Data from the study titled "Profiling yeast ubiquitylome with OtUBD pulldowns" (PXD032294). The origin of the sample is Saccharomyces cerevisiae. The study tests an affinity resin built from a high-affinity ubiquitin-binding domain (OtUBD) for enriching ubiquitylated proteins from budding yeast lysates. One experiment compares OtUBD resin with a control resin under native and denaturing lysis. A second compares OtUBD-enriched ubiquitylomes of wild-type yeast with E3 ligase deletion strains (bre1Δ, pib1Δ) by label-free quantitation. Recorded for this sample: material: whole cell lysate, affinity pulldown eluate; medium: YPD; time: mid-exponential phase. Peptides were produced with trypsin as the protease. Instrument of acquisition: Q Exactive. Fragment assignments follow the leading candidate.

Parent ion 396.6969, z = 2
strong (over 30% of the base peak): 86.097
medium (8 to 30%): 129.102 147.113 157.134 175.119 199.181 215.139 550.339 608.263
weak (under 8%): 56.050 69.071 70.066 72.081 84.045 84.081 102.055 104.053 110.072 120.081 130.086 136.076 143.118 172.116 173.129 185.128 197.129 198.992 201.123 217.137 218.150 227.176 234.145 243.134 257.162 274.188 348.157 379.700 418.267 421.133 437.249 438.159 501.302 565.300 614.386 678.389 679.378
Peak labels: 175.12 (y1); 438.16 (y3); 608.26 (y5); 185.13 (b2); 421.13 (y3-NH3); 157.13 (a2); 86.10 (L/I immonium)
Best hit: ALGINC[Methylthio]R (75%) or something unlisted (25%)
Measured neutral mass: 791.379 Da